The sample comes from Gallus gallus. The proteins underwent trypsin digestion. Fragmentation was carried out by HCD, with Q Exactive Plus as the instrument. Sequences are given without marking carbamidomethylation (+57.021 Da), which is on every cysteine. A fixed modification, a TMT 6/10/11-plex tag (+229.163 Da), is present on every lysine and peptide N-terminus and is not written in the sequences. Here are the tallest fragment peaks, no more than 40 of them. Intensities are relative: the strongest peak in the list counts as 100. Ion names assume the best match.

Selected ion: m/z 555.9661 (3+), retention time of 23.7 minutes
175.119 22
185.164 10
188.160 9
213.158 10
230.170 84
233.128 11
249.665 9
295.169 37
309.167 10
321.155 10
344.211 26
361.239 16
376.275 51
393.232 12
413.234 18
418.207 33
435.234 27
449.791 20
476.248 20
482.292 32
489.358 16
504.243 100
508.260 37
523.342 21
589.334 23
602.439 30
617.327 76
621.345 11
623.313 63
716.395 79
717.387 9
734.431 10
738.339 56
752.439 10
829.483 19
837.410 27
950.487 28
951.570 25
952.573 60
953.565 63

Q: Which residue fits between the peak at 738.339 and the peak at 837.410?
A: The gap comes to 99.071. The residue that fits is valine (V), residue mass 99.068.

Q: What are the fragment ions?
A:
175.119	y1
185.164	internal IV-CO
213.158	internal IV
230.170	cleaved tag
321.155	y2-NH3
344.211	b1
418.207	y3-NH3
435.234	y3
476.248	a2
504.243	b2
589.334	a3
617.327	b3
623.313	y5
716.395	b4
738.339	y6
829.483	b5
837.410	y7
950.487	y8

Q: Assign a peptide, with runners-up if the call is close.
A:
1. NCIVLVDSTPYR - 99%

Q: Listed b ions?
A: b1, b2, b3, b4 and b5.

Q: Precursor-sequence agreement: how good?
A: Referenced to the computed m/z of 555.9659, the error is +0.4 ppm.